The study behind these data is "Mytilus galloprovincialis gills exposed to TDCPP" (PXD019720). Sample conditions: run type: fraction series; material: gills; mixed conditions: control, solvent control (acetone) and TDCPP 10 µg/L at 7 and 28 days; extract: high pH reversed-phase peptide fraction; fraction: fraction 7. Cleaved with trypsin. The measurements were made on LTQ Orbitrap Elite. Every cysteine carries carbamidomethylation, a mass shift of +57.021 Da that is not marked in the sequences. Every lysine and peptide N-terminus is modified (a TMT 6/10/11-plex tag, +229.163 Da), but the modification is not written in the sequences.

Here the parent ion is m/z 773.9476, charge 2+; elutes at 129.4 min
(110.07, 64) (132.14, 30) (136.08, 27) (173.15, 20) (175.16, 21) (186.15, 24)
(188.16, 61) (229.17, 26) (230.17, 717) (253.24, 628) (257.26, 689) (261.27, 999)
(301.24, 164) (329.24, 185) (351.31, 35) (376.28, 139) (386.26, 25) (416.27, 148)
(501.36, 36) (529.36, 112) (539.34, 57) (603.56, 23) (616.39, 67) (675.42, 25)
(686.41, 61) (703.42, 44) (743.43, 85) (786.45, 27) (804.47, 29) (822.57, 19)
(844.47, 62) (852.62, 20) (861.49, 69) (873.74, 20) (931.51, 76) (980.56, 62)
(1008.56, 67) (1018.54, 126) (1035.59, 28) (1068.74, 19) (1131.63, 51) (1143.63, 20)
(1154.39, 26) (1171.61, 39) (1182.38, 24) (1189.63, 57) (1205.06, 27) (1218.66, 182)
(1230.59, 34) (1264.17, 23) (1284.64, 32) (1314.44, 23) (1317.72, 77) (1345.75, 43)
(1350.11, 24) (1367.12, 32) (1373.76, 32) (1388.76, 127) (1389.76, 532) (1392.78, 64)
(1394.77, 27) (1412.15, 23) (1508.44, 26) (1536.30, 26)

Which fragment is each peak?
m/z 136.08: Imm-Y
m/z 230.17: cleaved tag
m/z 301.24: a1
m/z 329.24: b1
m/z 376.28: y1
m/z 416.27: b2
m/z 501.36: a3
m/z 529.36: b3
m/z 539.34: y2
m/z 616.39: b4
m/z 675.42: a5
m/z 686.41: y3
m/z 703.42: b5
m/z 743.43: y4
m/z 786.45: b6-18
m/z 804.47: b6
m/z 844.47: y5
m/z 861.49: b7
m/z 931.51: y6
m/z 980.56: a8
m/z 1008.56: b8
m/z 1018.54: y7
m/z 1131.63: y8
m/z 1143.63: a9
m/z 1171.61: b9
m/z 1218.66: y9

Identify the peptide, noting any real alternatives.
VSLSSTGFYK, almost certain, 99%

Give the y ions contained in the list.
y1, y2, y3, y4, y5, y6, y7, y8 and y9.